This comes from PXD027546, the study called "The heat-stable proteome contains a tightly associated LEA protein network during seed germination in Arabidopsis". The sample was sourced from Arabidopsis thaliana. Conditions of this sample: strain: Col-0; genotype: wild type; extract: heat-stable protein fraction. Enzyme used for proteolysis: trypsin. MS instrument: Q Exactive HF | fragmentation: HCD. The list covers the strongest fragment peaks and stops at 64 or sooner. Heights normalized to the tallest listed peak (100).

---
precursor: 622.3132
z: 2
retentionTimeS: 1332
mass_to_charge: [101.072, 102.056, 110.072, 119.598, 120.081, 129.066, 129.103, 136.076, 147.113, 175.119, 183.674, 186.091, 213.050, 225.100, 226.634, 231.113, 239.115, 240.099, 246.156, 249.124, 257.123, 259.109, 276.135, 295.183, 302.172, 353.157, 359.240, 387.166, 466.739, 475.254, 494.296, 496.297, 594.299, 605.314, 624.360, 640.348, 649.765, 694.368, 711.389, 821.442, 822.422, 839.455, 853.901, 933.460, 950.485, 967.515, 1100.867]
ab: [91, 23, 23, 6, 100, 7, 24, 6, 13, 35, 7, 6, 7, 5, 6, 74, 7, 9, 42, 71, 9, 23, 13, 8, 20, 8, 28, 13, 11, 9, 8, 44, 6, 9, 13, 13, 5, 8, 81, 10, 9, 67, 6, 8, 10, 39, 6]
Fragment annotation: 246.16: y(2) +RA; 359.24: y(3) +L; 496.30: y(4) +H; 624.36: y(5) +Q; 711.39: y(6) +S; 839.46: y(7) +Q; 967.52: y(8) +Q; 694.37: y(6)-NH3; 821.44: y(7)-H2O; 822.42: y(7)-NH3; 950.49: y(8)-NH3; 475.25: y(8)-H2O 2+; 259.11: b(2)-H2O; 387.17: b(3)-H2O; 102.06: a(1); 249.12: a(2); 257.12: int. QQ; 276.14: int. FQ; 353.16: int. SQH; 101.07: imm Q; 110.07: imm H; 120.08: imm F
Peptide matches:
1. EFQQSQHLRA, 99%
Calculated mass: 1242.6105 Da
Matched intensity: 70%
Observed mass: 1242.612 Da
Residues whose order the peaks leave open: E1-F2, R9-A10